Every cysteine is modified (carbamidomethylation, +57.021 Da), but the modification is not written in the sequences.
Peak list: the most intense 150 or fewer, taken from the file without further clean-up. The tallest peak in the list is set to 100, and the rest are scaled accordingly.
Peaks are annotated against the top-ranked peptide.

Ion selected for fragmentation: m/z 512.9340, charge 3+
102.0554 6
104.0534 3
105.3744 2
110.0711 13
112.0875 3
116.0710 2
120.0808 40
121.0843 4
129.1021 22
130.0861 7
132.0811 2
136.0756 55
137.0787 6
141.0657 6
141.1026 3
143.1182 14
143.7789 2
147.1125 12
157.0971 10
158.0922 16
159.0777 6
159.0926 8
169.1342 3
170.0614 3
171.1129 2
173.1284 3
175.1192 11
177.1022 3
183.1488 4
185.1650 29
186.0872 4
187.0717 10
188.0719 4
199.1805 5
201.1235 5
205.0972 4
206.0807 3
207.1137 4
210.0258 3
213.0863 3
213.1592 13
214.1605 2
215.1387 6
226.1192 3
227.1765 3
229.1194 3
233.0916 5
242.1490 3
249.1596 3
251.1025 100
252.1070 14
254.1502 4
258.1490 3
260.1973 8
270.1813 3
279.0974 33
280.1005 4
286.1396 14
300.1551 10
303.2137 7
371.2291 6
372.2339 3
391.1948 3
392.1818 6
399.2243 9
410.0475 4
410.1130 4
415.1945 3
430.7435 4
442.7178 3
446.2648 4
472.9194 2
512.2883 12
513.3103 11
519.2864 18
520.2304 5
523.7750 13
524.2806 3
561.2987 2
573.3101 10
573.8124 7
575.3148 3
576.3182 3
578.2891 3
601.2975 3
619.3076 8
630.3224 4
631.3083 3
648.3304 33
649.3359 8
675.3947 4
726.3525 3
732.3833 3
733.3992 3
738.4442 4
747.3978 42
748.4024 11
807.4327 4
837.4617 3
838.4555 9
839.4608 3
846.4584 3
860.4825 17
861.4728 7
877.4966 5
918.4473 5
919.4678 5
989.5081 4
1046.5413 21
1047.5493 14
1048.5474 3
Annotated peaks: y1 +K (147.1125); y2 +R (303.2137); y4 +SE (519.2864); y5 +E (648.3304); y6 +V (747.3978); y7 +I (860.4825); y7++ (430.7435); y9 +GE (1046.5413); y9++ (523.7750); y10++ +V (573.3101); b2 +DY (279.0974); b3 +L (392.1818); y1-H2O (129.1021); y1-NH3 (130.0861); y5-H2O (630.3224); y5-NH3 (631.3083); a2 (251.1025); int(VG) (157.0971); int(GE-CO) (159.0777); int(LV-CO) (185.1650); int(GE) (187.0717); int(VE-CO) (201.1235); int(LV) (213.1592); int(VE) (229.1194); int(LVG) (270.1813); int(VGE) (286.1396); int(GEI) (300.1551); int(LVGE) (399.2243); Imm-E (102.0554); Imm-R-NH3 (112.0875); Imm-Y (136.0756); Imm-Y 13C (137.0787); int(LV) 13C (214.1605); a2 13C (252.1070); b2 13C (280.1005); y9++ 13C (524.2806); y10++ 13C (573.8124); y5 13C (649.3359); y6 13C (748.4024); y9 13C (1047.5493); y9 13C2 (1048.5474)
Likeliest peptide: DYLVGEIVESERK
Est. probability: 99%
PTMs: none | Molecular formula: C67H109N17O24 | Monoisotopic mass: 1535.7831 Da | Error: -1.9 ppm | Matched intensity: 63% | Bond coverage: 9 of 12 | Protein match: Cytochrome b5 (DPMN_174108, A0A9D4IHK1) | Location: 73-85 | Observed mass: 1535.780 Da | Order taken from the database: D1-Y2, G5-E6, S10-E11

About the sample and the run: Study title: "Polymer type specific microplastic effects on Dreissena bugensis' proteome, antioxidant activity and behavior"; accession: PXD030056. Taxonomy: Dreissena rostriformis bugensis. Recorded for this sample: material: digestive gland. The protein sample was treated with trypsin for digestion. Instrument = Q Exactive HF-X.